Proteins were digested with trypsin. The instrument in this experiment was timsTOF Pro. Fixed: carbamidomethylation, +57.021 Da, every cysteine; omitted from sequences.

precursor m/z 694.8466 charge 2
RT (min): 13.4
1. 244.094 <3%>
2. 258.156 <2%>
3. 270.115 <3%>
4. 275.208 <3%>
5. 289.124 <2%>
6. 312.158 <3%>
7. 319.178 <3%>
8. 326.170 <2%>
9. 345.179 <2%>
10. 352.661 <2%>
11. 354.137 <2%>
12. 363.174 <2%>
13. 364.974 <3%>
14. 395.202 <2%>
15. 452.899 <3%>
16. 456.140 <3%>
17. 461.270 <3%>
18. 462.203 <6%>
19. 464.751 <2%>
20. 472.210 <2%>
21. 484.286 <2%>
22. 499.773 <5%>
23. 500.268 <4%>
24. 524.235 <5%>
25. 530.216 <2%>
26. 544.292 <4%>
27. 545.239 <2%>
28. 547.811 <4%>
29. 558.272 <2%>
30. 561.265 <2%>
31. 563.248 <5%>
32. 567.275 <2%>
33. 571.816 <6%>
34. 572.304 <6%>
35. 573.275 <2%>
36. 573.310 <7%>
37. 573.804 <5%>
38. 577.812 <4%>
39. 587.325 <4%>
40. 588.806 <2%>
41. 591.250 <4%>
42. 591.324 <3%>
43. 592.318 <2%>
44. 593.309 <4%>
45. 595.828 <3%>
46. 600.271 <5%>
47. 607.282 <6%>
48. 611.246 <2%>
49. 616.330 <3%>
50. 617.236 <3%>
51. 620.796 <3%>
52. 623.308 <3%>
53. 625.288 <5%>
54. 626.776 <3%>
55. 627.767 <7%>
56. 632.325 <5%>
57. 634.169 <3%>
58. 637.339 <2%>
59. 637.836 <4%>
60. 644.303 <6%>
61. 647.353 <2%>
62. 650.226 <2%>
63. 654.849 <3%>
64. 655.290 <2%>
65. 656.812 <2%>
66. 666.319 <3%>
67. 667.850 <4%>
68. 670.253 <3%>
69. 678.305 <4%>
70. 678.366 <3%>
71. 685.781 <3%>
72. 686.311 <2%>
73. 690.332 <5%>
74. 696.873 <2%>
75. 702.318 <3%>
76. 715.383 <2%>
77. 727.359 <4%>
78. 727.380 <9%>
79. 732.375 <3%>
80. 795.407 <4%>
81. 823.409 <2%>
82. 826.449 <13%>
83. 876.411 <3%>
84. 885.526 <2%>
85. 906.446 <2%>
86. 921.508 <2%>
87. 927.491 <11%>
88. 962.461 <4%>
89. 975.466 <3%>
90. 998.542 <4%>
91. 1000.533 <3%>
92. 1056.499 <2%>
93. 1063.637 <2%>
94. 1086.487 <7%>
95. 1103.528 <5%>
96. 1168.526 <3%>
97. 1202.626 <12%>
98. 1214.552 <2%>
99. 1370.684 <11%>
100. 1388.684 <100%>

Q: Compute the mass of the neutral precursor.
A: 1387.679 Da. Working: subtract the proton mass 1.00728 from the m/z, then multiply by 2.

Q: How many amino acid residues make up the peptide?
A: Number of residues: 14.

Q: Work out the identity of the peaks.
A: 1388.684: p, 826.449: y8, 1202.626: y12, 927.491: y9, 727.380: y7, 1086.487: b11, 573.310: y11(2+), 462.203: b5, 644.303: b7-H2O, 572.304: y6-H2O, 499.773: y10(2+), 563.248: b6, 998.542: y10, 593.309: y12-NH3(2+), 244.094: b3, 461.270: y5, 545.239: b6-H2O, 637.339: y13(2+)

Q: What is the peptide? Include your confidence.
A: DAGFATVHESAVGK
Conf.: high

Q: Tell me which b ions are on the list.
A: b3, b5, b6 and b11.

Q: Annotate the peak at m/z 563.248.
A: m/z 563.248 corresponds to b6, i.e. the first 6 residues (DAGFAT), charge 1+.

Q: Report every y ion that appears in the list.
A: y5, y7, y8, y9, y10, y11, y12 and y13.